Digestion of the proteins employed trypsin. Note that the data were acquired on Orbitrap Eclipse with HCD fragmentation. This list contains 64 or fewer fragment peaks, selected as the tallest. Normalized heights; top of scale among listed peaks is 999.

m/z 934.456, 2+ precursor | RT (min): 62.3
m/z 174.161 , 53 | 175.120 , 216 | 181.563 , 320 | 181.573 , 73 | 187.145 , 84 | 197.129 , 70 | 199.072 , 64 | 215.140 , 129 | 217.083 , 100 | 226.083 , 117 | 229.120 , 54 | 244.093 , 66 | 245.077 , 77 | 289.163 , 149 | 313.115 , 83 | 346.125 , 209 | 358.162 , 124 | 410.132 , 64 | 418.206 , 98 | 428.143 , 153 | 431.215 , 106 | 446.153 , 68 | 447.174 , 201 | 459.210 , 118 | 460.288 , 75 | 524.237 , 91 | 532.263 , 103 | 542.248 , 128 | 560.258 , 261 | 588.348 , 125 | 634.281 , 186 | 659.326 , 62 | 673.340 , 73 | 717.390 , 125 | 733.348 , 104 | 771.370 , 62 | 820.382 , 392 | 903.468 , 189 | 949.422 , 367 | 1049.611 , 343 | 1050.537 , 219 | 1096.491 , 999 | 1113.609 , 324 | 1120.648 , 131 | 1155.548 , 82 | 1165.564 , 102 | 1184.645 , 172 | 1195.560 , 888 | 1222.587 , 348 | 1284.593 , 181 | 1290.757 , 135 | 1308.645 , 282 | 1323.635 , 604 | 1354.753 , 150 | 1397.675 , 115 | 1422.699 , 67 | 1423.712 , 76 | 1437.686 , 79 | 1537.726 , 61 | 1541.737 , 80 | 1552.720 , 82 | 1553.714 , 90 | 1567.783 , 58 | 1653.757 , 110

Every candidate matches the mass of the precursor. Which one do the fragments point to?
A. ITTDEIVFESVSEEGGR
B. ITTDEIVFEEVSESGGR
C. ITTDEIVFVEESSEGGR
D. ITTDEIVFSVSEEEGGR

Option A. Tally of matched b and y ions: 17 for A, 14 for B, 14 for C and 14 for D.

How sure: high
Assigned peaks: y1 (175.120) | a2 (187.145) | b2-H2O (197.129) | internal TD-H2O (199.072) | b2 (215.140) | internal TD (217.083) | internal DE (245.077) | y3 (289.163) | internal TDE (346.125) | internal DEI (358.162) | y4 (418.206) | b4 (431.215) | internal TTDE (447.174) | internal TDEI (459.210) | a5 (532.263) | b5-H2O (542.248) | b5 (560.258) | y6 (634.281) | b6 (673.340) | y7 (733.348) | y8 (820.382) | y9 (949.422) | y10 (1096.491) | y11 (1195.560) | y12 (1308.645) | y13 (1437.686) | y14 (1552.720) | y14 iso1 (1553.714) | y15 (1653.757)
Probable second peptide in the scan: ENSDVTGDFWEQTAIR, charge 2, m/z 934.43; its peaks: b2 (244.093) | b4 (446.153) | y4 (460.288) | y5 (588.348) | y6 (717.390) | y7 (903.468) | y8 (1050.537) | y9 (1165.564) | y10 (1222.587) | y11 (1323.635) | y12 (1422.699) | y13 (1537.726)